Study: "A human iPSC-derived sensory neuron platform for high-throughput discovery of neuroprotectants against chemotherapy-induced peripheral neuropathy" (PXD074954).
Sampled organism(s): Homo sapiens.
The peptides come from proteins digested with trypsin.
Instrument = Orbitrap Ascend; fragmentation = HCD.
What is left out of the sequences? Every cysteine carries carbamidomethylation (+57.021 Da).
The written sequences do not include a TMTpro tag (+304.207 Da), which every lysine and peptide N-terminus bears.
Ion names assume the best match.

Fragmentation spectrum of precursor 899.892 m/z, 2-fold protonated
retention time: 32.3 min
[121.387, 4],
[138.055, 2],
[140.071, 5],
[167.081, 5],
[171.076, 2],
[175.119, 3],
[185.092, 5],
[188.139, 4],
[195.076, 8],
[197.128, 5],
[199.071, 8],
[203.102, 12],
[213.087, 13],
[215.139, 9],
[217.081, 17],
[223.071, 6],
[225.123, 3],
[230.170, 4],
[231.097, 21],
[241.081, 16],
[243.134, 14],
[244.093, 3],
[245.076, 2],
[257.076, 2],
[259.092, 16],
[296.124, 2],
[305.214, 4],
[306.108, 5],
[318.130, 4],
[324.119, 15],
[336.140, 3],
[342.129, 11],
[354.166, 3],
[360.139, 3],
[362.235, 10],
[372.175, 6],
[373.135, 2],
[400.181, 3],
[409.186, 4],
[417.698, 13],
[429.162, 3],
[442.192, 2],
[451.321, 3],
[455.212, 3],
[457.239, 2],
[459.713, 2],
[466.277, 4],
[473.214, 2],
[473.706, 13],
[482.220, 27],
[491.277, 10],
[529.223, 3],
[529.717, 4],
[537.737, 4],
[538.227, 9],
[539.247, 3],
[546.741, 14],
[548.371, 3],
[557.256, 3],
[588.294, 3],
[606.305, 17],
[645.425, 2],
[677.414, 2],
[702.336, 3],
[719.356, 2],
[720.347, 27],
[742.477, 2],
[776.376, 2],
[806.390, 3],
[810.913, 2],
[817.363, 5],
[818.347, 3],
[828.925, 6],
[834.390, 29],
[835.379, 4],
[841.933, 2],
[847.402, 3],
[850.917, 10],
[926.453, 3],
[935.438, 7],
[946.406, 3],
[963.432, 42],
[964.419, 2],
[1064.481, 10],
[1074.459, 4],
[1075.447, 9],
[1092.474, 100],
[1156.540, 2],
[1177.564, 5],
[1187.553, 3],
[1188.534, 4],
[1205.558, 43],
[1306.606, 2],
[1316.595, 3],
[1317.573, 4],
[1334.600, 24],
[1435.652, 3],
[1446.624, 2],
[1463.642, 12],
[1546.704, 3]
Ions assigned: 336.14 y3 +TES | 362.24 b1 +G | 491.28 b2 +E | 606.31 b3 +D | 720.35 b4 +N | 834.39 b5 +N | 963.43 b6 +E | 1092.47 b7 +E | 1205.56 b8 +L | 1334.60 b9 +E | 1463.64 b10 +E | 217.08 y2-H2O | 318.13 y3-H2O | 818.35 y7-H2O | 588.29 b3-H2O | 702.34 b4-H2O | 817.36 b5-NH3 | 946.41 b6-NH3 | 1074.46 b7-H2O | 1075.45 b7-NH3 | 1187.55 b8-H2O | 1188.53 b8-NH3 | 1316.60 b9-H2O | 1317.57 b9-NH3 | 1446.62 b10-NH3 | 806.39 a5 | 935.44 a6 | 1064.48 a7 | 1177.56 a8 | 1306.61 a9 | 1435.65 a10 | 203.10 internal ET-CO | 213.09 internal ET-H2O | 215.14 internal EL-CO | 225.12 internal EL-H2O | 231.10 internal ET | 241.08 internal EE-H2O | 243.13 internal EL | 244.09 internal NE | 245.08 internal ED | 259.09 internal EE | 342.13 internal EET-H2O | 354.17 internal EEL-H2O | 360.14 internal EET | 372.18 internal EEL | 373.14 internal NEE | 305.21 whole tag
Ranking: {"GEDNNEELEETES": "firm, 99%"}
Chemical formula: C65[13C]7H112N16[15N]2O35
Theoretical neutral mass: 1797.7713 Da
Share of listed intensity explained: 68%
Backbone bonds with an ion: 10 of 12
Protein match: Roundabout homolog 1 (ROBO1, Q9Y6N7)
Position in protein: 1639-1651
Protein's organism: Homo sapiens
Measured neutral mass: 1797.769 Da
Order not shown by the fragments: T11-S13